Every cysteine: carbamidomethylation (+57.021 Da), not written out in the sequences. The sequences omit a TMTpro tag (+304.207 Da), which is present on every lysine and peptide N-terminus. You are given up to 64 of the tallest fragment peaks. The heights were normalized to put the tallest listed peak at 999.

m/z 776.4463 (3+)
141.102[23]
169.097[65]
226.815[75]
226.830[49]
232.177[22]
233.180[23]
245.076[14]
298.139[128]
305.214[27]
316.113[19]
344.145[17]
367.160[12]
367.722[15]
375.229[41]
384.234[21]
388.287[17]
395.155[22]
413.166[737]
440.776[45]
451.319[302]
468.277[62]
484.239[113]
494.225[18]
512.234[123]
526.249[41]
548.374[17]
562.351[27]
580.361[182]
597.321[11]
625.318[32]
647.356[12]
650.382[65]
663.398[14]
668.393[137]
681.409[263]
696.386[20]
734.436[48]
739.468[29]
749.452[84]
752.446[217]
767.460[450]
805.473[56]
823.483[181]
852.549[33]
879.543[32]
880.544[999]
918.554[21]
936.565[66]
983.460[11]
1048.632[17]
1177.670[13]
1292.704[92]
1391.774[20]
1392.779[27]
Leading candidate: YLSVIPAEDVIAATEK, firm
Modifications: only the fixed ones; Chemical formula: C94[13C]14H177N19[15N]4O32; Calculated mass: 2326.3281 Da; Precursor error: -4.7 ppm; Cleavages seen: 13 of 15; Measured neutral mass: 2326.317 Da; Stretches of unproven order: L2-S3, P6-A7
Marked peaks:
141.10	int. PA-CO
169.10	int. PA
245.08	int. ED
298.14	int. PAE
305.21	whole tag
316.11	int. AED
344.15	int. EDV
367.72	y4-H2O(2+)
413.17	int. PAED
451.32	y1
468.28	b1
512.23	int. PAEDV
562.35	y2-H2O
580.36	y2
625.32	int. PAEDVI
650.38	b3-H2O
663.40	y3-H2O
668.39	b3
681.41	y3
734.44	y4-H2O
739.47	a4
749.45	b4-H2O
752.45	y4
767.46	b4
805.47	y5-H2O
823.48	y5
852.55	a5
880.54	b5
918.55	y6-H2O
936.57	y6
1048.63	b7
1177.67	b8
1292.70	b9
1391.77	b10
1392.78	b10 M+1

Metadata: Protease for the digest: trypsin. Measured on Orbitrap Fusion Lumos.